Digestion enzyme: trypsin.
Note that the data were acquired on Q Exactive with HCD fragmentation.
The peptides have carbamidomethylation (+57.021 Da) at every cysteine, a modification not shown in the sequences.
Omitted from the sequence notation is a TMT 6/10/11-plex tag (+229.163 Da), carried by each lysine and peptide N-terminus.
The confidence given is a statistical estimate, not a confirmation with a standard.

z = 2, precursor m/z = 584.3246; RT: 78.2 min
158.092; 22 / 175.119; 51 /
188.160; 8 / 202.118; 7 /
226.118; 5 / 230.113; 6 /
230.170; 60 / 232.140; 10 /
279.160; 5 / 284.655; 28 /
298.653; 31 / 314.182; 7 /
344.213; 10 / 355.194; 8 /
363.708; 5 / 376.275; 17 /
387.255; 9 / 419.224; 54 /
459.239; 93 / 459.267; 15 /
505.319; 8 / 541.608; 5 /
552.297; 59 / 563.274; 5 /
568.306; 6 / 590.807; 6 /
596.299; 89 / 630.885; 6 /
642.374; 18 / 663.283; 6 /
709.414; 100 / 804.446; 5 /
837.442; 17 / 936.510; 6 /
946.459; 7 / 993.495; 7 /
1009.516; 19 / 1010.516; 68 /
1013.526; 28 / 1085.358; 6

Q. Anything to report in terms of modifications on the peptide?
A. No.

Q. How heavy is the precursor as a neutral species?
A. Applying (m/z − 1.00728) × 2 yields 1166.635 Da.

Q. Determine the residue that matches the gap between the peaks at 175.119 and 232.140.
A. A difference of 57.021 is observed; it matches glycine (G), residue mass 57.021.

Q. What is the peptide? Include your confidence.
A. NDHIQVGR
Assignment confidence: confident

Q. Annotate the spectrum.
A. {"y1-NH3": 158.092, "y1": 175.119, "tag ion": 230.170, "y2": 232.140, "y3-NH3": 314.182, "b1": 344.213, "b4++": 355.194, "b5++": 419.224, "b2": 459.239, "y4": 459.267, "a3": 568.306, "b3": 596.299, "y6": 709.414, "b5": 837.442, "b6": 936.510}

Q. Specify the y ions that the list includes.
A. y1, y2, y4 and y6.

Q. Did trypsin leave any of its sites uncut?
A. It has none.

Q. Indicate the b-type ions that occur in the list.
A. b1, b2, b3, b4, b5 and b6.

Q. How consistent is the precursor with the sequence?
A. -1.1 ppm, based on a calculated m/z of 584.3252.